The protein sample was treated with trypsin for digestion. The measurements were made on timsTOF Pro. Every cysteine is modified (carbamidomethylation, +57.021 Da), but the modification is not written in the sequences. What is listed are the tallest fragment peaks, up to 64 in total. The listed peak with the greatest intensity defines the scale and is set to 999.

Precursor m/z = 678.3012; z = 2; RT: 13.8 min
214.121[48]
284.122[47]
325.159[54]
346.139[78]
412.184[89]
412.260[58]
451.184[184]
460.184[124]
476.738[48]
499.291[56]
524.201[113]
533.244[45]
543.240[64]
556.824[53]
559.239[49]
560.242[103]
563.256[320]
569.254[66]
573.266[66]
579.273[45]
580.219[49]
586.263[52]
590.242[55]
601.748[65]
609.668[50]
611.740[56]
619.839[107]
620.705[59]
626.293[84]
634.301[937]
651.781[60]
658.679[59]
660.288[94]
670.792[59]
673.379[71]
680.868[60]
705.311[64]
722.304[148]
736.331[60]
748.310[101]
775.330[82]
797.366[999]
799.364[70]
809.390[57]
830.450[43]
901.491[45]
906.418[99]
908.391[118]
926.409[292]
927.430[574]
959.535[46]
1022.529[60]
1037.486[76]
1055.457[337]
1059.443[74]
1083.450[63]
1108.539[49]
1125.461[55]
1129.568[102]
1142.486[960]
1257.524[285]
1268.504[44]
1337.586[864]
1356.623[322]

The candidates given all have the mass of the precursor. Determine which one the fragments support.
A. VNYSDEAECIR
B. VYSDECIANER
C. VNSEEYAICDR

C. Matched b and y fragment ions: 2 for A, 0 for B and 9 for C.

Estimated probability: 99%
Peak annotations:
mz,ion
634.30,y5
797.37,y6
926.41,y7
1055.46,y8
1142.49,y9
214.12,b2
559.24,b5
722.30,b6
906.42,b8
908.39,y7-H2O
1125.46,y9-NH3
412.18,b4-H2O
775.33,b7-H2O